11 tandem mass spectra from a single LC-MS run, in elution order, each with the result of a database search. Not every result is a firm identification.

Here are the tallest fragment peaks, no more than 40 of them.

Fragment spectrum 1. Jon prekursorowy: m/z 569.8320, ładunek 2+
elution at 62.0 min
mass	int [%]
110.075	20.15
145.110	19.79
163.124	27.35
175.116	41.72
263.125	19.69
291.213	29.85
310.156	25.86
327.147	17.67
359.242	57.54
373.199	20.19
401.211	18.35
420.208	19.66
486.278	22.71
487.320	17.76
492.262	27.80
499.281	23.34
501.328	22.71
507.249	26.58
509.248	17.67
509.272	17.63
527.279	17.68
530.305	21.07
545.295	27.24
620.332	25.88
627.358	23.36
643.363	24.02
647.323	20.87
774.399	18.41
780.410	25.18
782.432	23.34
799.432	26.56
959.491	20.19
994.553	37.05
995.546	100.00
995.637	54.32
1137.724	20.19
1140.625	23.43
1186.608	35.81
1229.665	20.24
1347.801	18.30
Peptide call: no confident match

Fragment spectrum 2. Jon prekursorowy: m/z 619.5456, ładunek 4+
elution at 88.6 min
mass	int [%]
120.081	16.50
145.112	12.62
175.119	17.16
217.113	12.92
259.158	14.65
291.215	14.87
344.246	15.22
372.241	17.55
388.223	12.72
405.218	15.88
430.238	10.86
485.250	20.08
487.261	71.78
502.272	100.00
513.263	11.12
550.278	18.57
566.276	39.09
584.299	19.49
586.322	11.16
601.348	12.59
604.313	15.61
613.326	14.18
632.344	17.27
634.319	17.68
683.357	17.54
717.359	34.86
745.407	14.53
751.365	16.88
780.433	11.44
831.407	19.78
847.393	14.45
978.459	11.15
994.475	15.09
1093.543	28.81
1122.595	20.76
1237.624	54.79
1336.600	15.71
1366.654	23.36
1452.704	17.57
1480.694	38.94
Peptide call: none found

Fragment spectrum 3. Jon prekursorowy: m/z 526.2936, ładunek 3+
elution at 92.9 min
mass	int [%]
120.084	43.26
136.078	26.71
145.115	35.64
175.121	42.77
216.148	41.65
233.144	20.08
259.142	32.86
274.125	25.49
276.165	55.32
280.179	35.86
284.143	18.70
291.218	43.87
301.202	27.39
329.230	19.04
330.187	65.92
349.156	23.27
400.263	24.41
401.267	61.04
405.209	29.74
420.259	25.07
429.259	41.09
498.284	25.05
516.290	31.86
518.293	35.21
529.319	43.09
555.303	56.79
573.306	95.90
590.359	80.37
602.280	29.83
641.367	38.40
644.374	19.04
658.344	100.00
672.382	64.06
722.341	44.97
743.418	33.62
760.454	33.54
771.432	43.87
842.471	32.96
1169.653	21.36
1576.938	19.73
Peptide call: no reliable match

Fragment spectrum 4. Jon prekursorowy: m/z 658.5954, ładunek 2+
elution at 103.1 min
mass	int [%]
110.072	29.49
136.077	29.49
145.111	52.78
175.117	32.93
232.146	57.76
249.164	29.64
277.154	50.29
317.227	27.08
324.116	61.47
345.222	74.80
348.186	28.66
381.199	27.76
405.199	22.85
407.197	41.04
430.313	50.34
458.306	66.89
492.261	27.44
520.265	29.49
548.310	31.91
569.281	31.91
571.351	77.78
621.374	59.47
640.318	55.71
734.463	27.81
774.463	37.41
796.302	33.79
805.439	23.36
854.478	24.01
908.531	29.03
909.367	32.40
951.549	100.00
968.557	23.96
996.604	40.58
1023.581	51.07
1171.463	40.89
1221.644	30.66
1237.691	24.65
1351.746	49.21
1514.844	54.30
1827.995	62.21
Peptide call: none found

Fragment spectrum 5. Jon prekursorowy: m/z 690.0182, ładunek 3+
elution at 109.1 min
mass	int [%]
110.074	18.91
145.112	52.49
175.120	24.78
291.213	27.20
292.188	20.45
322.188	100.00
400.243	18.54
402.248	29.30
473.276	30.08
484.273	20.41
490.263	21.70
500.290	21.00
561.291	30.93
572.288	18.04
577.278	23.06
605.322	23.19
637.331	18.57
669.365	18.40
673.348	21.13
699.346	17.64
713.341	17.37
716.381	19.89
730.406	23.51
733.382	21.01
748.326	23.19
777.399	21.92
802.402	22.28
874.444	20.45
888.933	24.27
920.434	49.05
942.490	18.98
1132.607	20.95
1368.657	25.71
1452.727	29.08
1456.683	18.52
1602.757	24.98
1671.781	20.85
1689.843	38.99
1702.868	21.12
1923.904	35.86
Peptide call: (+144.10)-FSPEQGELVTGWRDFR
Chance of being right: 0.70
Interpreted peaks:
y1 +R	175.120
y2 +F	322.188
y14	1689.843
y15^2 +S	888.933
y7-NH3	920.434
y9-NH3	1132.607

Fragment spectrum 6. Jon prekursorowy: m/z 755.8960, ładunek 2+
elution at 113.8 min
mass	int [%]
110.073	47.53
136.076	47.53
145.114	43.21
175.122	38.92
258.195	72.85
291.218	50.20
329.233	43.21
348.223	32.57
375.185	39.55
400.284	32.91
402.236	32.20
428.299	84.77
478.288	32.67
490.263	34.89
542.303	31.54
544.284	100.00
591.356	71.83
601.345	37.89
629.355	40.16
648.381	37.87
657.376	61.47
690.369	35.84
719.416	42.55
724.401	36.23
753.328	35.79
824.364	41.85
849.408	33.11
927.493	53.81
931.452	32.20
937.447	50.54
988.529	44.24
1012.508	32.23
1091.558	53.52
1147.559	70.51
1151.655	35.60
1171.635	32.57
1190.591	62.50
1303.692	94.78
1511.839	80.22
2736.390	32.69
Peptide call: unidentified
Part of the spectrum fits: (+144.10)-LAVYQTETAPLIAYYHDR/3 at m/z 756.73, with b2 329.233, b3 428.299, b5 719.416, y5 753.328, y6 824.364, y7 937.447

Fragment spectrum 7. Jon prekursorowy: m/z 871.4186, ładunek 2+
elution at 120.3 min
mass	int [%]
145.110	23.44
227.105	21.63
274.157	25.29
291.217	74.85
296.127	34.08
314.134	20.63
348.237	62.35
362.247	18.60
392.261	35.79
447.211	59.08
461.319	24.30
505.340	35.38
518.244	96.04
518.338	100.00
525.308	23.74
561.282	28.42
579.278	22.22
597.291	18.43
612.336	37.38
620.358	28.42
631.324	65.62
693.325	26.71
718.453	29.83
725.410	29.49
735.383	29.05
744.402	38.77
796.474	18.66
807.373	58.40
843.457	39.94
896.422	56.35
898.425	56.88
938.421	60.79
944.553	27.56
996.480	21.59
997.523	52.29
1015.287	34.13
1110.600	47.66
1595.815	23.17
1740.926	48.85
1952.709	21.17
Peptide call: unknown

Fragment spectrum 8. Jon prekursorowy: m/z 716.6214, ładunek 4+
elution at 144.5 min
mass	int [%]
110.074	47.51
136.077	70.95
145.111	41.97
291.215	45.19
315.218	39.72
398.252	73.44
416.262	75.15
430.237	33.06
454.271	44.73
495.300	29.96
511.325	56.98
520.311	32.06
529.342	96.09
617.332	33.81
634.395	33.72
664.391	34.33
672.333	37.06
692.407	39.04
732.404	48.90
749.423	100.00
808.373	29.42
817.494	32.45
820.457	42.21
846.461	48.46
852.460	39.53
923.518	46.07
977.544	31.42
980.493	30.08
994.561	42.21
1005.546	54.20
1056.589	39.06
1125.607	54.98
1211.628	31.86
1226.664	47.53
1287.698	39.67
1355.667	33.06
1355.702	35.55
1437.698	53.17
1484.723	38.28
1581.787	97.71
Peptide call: unassigned

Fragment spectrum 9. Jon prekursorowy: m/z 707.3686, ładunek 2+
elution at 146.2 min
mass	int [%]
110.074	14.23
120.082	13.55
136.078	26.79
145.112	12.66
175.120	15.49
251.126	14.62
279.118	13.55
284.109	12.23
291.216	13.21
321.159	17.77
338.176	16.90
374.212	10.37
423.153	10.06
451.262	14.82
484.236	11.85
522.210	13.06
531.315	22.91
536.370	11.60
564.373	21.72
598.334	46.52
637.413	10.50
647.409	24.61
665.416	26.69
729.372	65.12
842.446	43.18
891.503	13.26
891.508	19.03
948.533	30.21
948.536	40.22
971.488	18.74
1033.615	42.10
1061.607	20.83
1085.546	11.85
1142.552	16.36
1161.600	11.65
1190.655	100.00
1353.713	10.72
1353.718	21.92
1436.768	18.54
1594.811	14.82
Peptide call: no peptide assigned

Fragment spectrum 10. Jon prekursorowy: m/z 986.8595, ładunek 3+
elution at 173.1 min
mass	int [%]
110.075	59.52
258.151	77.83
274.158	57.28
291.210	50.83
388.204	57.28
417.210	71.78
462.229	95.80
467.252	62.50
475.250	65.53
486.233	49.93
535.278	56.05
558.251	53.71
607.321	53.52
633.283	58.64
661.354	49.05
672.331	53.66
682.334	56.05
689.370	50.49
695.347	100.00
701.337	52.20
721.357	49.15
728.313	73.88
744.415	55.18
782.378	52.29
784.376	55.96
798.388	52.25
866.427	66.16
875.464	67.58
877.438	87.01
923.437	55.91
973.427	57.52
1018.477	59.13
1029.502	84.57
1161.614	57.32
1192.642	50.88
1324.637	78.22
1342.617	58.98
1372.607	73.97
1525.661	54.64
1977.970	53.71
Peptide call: unknown

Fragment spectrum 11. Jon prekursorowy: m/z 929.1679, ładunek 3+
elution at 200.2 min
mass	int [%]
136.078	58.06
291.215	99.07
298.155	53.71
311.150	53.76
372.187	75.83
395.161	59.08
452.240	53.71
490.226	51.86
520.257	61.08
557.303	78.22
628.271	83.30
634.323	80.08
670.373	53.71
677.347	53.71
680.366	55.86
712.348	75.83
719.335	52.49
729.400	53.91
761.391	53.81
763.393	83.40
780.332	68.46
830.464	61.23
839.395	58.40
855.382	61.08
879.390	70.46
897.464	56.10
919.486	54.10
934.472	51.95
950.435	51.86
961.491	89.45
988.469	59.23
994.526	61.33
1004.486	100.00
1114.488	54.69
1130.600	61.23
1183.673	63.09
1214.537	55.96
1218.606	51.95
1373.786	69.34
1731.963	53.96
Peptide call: no peptide assigned

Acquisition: The sample was sourced from Acidithiobacillus ferrooxidans ATCC 53993. Cleavage enzyme: trypsin. The mass spectrometer was TripleTOF 5600.